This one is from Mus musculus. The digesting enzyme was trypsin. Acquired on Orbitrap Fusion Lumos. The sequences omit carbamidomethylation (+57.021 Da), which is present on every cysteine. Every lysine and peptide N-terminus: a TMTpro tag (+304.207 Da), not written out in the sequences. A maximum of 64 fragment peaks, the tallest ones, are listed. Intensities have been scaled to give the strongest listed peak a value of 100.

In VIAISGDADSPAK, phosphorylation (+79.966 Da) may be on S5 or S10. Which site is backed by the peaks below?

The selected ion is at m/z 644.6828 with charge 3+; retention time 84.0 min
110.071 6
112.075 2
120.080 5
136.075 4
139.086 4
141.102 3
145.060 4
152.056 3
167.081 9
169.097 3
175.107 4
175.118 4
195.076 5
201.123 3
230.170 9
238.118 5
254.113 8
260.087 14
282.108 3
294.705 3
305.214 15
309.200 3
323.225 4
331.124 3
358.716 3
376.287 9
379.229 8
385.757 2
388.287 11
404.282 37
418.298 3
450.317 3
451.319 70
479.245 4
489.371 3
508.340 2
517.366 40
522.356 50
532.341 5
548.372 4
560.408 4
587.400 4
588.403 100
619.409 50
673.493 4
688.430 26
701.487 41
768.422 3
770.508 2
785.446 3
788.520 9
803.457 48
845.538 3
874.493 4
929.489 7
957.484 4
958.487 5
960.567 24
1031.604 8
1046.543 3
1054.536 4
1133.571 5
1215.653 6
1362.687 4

The site is S10, and the peptide is written VIAISGDADS(ph)PAK. b5 at 788.520, b7 at 960.567 and b8 at 1031.604 will fit S10 but will not fit S5.

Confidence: 0.99
Fragment ions:
141.102 int PA-CO
145.060 int SG
169.097 int PA
201.123 int IS
260.087 int SGD
305.214 tag ion
331.124 int SGDA
376.287 a1
404.282 b1
451.319 y1
489.371 a2
517.366 b2
522.356 y2
560.408 a3
588.403 b3
619.409 y3
673.493 a4
688.430 y4-H3PO4
701.487 b4
770.508 b5-H2O
788.520 b5
803.457 y5-H3PO4
845.538 b6
874.493 y6-H3PO4
960.567 b7
1031.604 b8
1046.543 y8-H3PO4
1133.571 y9-H3PO4
1215.653 b10-H3PO4